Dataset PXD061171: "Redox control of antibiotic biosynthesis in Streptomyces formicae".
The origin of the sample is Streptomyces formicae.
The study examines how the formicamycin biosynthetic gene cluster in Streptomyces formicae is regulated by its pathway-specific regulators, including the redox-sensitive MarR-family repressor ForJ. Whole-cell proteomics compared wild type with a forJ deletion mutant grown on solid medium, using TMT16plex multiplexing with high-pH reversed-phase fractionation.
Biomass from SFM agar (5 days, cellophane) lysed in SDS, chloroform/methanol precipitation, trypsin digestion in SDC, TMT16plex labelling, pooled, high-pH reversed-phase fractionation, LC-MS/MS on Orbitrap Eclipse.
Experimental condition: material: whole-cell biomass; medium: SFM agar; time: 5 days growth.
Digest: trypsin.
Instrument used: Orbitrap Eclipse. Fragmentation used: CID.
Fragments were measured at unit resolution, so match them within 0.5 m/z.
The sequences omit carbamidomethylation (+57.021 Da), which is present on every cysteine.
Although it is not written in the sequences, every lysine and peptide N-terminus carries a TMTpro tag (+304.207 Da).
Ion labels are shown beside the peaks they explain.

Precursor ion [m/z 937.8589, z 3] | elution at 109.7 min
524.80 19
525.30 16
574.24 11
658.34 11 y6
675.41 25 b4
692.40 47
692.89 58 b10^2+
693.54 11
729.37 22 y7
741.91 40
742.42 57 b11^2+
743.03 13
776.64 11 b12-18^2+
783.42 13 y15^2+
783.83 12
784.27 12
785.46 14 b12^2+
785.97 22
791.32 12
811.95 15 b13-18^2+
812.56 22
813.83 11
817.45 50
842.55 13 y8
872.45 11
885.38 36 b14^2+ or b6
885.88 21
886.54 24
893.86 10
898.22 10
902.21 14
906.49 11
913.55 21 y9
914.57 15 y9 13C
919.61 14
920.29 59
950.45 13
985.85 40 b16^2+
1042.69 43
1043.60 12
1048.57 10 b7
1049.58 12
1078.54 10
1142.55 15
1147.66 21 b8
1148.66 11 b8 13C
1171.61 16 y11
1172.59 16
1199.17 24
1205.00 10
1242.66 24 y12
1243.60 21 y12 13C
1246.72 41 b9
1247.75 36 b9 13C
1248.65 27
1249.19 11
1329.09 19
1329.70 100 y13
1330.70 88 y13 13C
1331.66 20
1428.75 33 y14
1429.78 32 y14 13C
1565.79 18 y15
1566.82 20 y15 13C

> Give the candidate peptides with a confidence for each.
VAEAPLYVVHVSAEEALAELVAAR
Est. probability: 0.99